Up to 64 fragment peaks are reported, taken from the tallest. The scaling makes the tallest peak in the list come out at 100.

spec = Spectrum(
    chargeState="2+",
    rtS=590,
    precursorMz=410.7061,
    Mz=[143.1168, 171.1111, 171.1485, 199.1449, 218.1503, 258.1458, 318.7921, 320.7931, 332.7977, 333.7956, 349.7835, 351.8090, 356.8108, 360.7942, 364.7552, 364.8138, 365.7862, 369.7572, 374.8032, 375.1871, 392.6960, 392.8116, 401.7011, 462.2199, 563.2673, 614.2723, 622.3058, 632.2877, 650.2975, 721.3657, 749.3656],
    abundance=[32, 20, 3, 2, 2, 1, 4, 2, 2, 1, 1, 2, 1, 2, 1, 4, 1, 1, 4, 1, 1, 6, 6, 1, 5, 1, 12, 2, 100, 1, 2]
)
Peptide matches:
1. AVSTEDAK (confidence 99%)
Modified residues: none
Chemical formula: C33H57N9O15
Bonds covered: 5 of 7
Neutral mass: 819.398 Da
Order not fixed by the main ion series: E5-D6, A7-K8
Annotated peaks: a2 at 143.12, b2 at 171.11, y2 at 218.15, b3 at 258.15, y7²⁺ at 375.19, precursor-H2O²⁺ at 401.70, y4 at 462.22, y5 at 563.27, y6-H2O at 632.29, y6 at 650.30, y7 at 749.37

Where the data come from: Sample origin: Actinidia chinensis. Protein cleavage by trypsin. MS/MS acquired on TripleTOF 6600.